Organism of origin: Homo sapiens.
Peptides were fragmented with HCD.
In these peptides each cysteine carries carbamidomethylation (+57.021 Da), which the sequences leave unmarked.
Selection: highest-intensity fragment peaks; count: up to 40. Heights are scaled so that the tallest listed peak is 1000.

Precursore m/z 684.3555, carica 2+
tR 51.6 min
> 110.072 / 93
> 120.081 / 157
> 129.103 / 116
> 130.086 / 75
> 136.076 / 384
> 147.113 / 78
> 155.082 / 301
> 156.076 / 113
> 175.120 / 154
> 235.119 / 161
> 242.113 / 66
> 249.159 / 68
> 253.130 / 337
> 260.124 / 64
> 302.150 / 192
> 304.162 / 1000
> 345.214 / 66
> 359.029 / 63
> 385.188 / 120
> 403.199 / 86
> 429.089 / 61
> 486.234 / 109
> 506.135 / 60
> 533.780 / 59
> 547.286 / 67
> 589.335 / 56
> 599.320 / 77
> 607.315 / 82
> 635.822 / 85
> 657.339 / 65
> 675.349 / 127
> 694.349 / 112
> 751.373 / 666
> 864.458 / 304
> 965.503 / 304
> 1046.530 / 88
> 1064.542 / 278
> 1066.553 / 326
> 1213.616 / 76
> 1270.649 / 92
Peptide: PGFTTLGFKDER (99%)
Mods: none
Elemental formula: C62H94N16O19
Error: +6.1 ppm
Share of listed intensity explained: 72%
Bonds covered: 10 of 11
Protein match: Bromodomain-containing protein 9 (BRD9, Q9H8M2)
Position in protein: 365-376
Observed mass: 1366.696 Da
Stretches of unproven order: K9-D10
Fragment matches:
| m/z | ion |
|---|---|
| 120.08 | imm. F |
| 155.08 | b2 |
| 175.12 | y1 |
| 302.15 | b3 |
| 304.16 | y2 |
| 385.19 | b4-18 |
| 403.20 | b4 |
| 486.23 | b5-18 |
| 533.78 | y9^2 |
| 547.29 | y4 |
| 599.32 | b6-18 |
| 607.32 | y10^2 |
| 635.82 | y11^2 |
| 675.35 | parent-18^2 |
| 694.35 | y5 |
| 751.37 | y6 |
| 864.46 | y7 |
| 965.50 | y8 |
| 1046.53 | b10-18 |
| 1064.54 | b10 |
| 1066.55 | y9 |
| 1213.62 | y10 |
| 1270.65 | y11 |